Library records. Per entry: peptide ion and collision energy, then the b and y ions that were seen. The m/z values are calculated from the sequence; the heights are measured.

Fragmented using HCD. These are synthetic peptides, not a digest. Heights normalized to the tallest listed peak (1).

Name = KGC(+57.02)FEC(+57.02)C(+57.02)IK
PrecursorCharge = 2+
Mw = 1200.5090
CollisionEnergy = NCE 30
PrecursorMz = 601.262
mass/charge|Intensity|Annotation
147.113|0.340|y1
186.124|0.090|b2
260.197|0.110|y2
311.636|0.030|b5++
346.154|0.100|b3
391.652|0.070|b6++
420.228|0.120|y3
493.223|0.050|b4
508.704|0.060|y7++
580.258|0.210|y4
622.265|0.170|b5
709.301|0.220|y5
782.296|0.190|b6
856.369|0.260|y6
942.327|0.390|b7
1016.400|0.240|y7
1055.411|0.230|b8
1073.421|1.000|y8

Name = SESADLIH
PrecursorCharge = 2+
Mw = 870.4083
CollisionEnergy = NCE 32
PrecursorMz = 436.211
mass/charge|Intensity|Annotation
156.077|1.000|y1
217.082|0.410|b2
269.161|0.220|y2
304.114|0.030|b3
382.245|0.080|y3
497.272|0.160|y4
568.309|0.110|y5
655.341|0.310|y6
784.384|0.020|y7

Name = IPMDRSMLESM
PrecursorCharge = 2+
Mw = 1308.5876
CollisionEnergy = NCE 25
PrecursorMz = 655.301
mass/charge|Intensity|Annotation
150.058|0.130|y1
211.144|0.080|b2
237.090|0.390|y2
366.133|0.060|y3
416.196|0.040|b7++
457.212|0.010|b4
472.738|0.030|b8++
479.217|0.030|y4
537.260|0.210|b9++
580.776|0.190|b10++
598.759|1.000|y10++
613.313|0.020|b5
700.345|0.010|b6
831.385|0.120|b7
853.391|0.020|y7
944.469|0.150|b8
968.418|0.060|y8
1073.512|0.360|b9
1099.458|0.220|y9
1160.544|0.070|b10
1196.511|0.270|y10

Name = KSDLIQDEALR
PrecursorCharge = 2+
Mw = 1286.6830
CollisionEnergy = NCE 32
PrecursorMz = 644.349
mass/charge|Intensity|Annotation
175.119|0.280|y1
216.134|0.180|b2
288.203|0.040|y2
331.161|0.280|b3
359.240|0.190|y3
422.730|0.010|y7++
444.245|0.200|b4
479.272|0.010|y8++
488.283|0.510|y4
557.329|0.170|b5
603.310|0.340|y5
685.388|0.030|b6
731.368|1.000|y6
800.415|0.100|b7
844.452|0.760|y7
929.457|0.030|b8
957.536|0.430|y8
1000.495|0.040|b9
1072.563|0.500|y9
1113.579|0.030|b10
1159.595|0.970|y10

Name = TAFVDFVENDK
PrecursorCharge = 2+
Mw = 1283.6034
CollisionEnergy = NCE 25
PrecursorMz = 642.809
mass/charge|Intensity|Annotation
147.113|0.010|y1
173.092|0.450|b2
262.140|0.020|y2
320.160|0.540|b3
376.183|0.080|y3
419.229|0.110|b4
483.232|0.010|y8++
505.225|0.150|y4
534.256|0.060|b5
556.767|0.270|y9++
592.285|0.020|y10++
604.294|0.150|y5
681.324|0.030|b6
751.362|0.230|y6
780.393|0.020|b7
866.389|1.000|y7
965.457|0.560|y8
1112.526|0.570|y9
1183.563|0.030|y10

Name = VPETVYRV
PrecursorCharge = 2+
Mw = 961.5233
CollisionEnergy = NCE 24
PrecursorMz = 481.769
mass/charge|Intensity|Annotation
197.128|0.050|b2
326.171|0.020|b3
423.229|0.080|b7++
427.219|0.010|b4
432.235|1.000|y7++
437.251|0.040|y3
536.319|0.030|y4
637.367|0.100|y5
766.409|0.140|y6
863.462|0.080|y7

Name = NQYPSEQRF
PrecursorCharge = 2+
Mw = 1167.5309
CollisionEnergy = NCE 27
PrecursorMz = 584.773
mass/charge|Intensity|Annotation
243.109|0.550|b2
322.187|0.010|y2
382.190|0.080|y6++
406.172|0.260|b3
450.246|0.050|y3
463.722|0.070|y7++
579.289|0.010|y4
666.321|0.050|y5
763.373|1.000|y6
926.437|0.390|y7

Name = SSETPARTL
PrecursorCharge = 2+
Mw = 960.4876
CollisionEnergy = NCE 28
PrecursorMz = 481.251
mass/charge|Intensity|Annotation
132.102|0.030|y1
175.071|0.150|b2
233.150|0.030|y2
279.174|0.160|y5++
304.114|0.080|b3
329.698|0.040|y6++
389.251|0.030|y3
405.162|0.100|b4
460.288|0.040|y4
557.341|1.000|y5
658.388|0.360|y6
729.353|0.020|b7
787.431|0.220|y7
874.463|0.010|y8